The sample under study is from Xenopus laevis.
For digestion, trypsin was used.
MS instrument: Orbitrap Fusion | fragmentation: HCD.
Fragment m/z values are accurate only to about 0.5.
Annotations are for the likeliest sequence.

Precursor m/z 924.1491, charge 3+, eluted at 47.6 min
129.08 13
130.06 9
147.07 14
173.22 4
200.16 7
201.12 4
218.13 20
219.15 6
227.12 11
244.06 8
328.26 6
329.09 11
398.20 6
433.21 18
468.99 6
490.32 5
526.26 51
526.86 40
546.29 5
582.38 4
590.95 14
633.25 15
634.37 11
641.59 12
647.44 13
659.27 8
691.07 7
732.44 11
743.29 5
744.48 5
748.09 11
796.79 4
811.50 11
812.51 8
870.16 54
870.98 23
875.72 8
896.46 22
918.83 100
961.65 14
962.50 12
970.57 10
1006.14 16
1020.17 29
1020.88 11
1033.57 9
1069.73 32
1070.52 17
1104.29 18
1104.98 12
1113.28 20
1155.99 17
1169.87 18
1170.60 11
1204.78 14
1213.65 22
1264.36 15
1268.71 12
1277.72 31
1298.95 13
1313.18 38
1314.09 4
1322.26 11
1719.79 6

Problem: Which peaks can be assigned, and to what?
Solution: b15^2 870.16 | b9^2 526.26 | b19^2 1069.73 | b18^2 1020.17 | b20^2 1113.28 | y2 218.13 | y4 433.21 | b21^2 1169.87 | b20-18^2 1104.29 | y6 633.25 | y23^2 1264.36 | b17-18^2 961.65 | b10^2 590.95 | y1 147.07 | y1-18 129.08 | b17^3 647.44 | y3-17 329.09 | b13^2 748.09 | b2-17 227.12 | y7 732.44 | b17^2 970.57 | b9-18 1033.57 | b24^3 875.72 | b2 244.06 | y2-18 200.16 | b12^2 691.07 | b8^2 468.99 | y3-18 328.26 | y16 1719.79 | y14-18^2 743.29 | y5 546.29

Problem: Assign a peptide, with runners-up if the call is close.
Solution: SRPNRLIVDESINEDNSVVSLSQAK, 0.99

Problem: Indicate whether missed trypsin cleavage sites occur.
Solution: Cleavage did not occur after R5; the total is 1.

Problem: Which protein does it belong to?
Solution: Transitional endoplasmic reticulum ATPase (vcp.L, A0A8J1LA55), residues 21 to 45 (shared; other genes: 1).